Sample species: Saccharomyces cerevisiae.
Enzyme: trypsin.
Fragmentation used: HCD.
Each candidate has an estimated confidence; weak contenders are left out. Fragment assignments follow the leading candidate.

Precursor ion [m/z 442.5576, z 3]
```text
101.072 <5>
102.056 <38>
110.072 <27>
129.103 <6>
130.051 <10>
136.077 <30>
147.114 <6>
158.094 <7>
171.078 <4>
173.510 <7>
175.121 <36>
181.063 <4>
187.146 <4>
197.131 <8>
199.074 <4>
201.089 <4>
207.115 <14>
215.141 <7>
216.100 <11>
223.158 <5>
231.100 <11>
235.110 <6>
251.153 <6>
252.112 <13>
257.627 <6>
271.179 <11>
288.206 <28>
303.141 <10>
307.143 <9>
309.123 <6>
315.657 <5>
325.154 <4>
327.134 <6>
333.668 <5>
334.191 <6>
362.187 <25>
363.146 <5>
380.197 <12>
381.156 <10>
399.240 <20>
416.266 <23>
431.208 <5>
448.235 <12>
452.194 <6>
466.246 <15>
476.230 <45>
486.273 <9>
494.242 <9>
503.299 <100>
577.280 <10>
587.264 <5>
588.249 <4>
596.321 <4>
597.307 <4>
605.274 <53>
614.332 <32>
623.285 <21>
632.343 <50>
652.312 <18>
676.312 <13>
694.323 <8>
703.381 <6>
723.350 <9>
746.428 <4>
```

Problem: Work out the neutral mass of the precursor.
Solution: 1324.651 Da, calculated as (m/z − 1.00728) × 3.

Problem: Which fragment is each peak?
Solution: y1 at 175.121 | y2 at 288.206 | y3 at 416.266 | y4 at 503.299 | y5 at 632.343 | y6 at 703.381 | b3 at 380.197 | b4 at 494.242 | b5 at 623.285 | b6 at 694.323 | y1-17 at 158.094 | y2-17 at 271.179 | y3-17 at 399.240 | y4-17 at 486.273 | y5-18 at 614.332 | b3-18 at 362.187 | b4-18 at 476.230 | b5-18 at 605.274 | b5-18^2 at 303.141 | b6-18 at 676.312 | a1 at 102.056 | a2 at 215.141 | a4 at 466.246 | int. EA at 201.089 | int. SQ at 216.100 | int. IH-28 at 223.158 | int. IH at 251.153 | int. HN at 252.112 | int. HNE-18 at 363.146 | int. HNE at 381.156 | int. HNEA at 452.194 | imm Q at 101.072 | imm H at 110.072

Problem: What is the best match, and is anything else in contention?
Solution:
1. EIHNEAESQLR (confidence 99%)

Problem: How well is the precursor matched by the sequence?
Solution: Compared with the calculated m/z (442.5530), the error amounts to +10.4 ppm.

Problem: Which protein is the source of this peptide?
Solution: Fatty acid synthase subunit alpha (FAS2, P19097), residues 1492 to 1502.

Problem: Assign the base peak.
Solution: m/z 503.299 represents y4, namely the last 4 residues (SQLR), charge 1+.